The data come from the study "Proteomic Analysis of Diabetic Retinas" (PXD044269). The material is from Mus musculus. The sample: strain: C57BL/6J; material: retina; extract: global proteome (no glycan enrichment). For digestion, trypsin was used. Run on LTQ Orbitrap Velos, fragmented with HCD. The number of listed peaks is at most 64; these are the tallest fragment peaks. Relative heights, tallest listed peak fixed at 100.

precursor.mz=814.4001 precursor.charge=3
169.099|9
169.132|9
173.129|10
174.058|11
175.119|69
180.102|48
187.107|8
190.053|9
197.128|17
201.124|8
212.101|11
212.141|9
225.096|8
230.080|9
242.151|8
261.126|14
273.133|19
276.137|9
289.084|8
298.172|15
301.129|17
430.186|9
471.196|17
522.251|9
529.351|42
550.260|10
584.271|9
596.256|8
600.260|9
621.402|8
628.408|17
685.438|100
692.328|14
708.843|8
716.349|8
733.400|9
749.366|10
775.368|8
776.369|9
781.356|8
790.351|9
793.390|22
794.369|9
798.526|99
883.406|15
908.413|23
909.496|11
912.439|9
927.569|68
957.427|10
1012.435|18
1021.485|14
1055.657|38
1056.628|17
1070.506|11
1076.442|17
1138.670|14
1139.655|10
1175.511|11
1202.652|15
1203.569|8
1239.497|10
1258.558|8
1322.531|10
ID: LM[+15.9949]ESHGFEEYM[+15.9949]KELGVGLALR
Confidence: high
Next best: none found
Modifications: oxidation on M2 and oxidation on M11
Monoisotopic mass: 2440.1767 Da
Precursor mass error: +0.7 ppm
Intensity explained: 51%
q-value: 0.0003
Precursor neutral mass: 2440.178 Da
Order not shown by the fragments: L1-M2, E3-E9, G17-L20
Marked peaks: 175.119 y1 | 197.128 b2-CH4SO | 242.151 int(GLA) | 261.126 b2 | 276.137 int(M[+15.9949]K) | 471.196 int(HGFE) | 529.351 y5 | 550.260 b5-CH4SO | 596.256 b5-H2O | 628.408 y6 | 685.438 y7 | 798.526 y8 | 927.569 y9 | 1012.435 b9-CH4SO | 1055.657 y10 | 1076.442 b9 | 1239.497 b10 | 1322.531 b11-CH4SO